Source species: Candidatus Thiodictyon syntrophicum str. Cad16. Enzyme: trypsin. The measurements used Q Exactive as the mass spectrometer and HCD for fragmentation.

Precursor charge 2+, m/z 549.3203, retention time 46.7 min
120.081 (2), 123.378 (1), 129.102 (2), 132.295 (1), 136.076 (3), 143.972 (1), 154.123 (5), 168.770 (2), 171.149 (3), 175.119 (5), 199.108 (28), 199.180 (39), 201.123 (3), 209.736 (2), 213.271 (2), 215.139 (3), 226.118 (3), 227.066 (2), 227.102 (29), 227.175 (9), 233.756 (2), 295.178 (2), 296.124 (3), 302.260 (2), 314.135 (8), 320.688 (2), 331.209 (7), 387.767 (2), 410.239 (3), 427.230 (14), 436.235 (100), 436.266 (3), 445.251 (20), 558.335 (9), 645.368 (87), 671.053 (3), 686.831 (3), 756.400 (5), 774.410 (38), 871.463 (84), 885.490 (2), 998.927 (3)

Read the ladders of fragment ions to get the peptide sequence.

Converting the precursor at m/z 549.3203 (2+) to neutral mass gives 1096.626 Da.

y ions: C-terminus first, starting mass water plus a proton (19.018):
y1 175.119: +156.101 = R
y? 331.209: +156.090 = a gap, perhaps R, or G + V
y? 445.251: +114.042 = N
y? 558.335: +113.084 = L/I
y? 645.368: +87.033 = S
y? 774.410: +129.042 = E
y? 871.463: +97.053 = P
From: last y ion; to: whole peptide (MH+); difference: 226.17 = maybe L/I + L/I

Putting the steps together: {226.17}PESLN{156.090}R. This is not a full sequence. Any L could be I.

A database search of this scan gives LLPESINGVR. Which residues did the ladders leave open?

226.17: LL, 226.168 by calculation
156.090: GV, 156.090 by calculation
Its calculated mass is 1096.624 Da, and the precursor gives 1096.626.

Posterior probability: 99%
Assigned peaks: y8^2 (436.235), y6 (645.368), y8 (871.463), a2 (199.180), y7 (774.410), int. PE (227.102), int. PE-28 (199.108), y4 (445.251), y8-18^2 (427.230), b2 (227.175), y5 (558.335), int. PES (314.135), y3 (331.209), y7-18 (756.400), y1 (175.119), int. PES-18 (296.124), int. SI (201.123)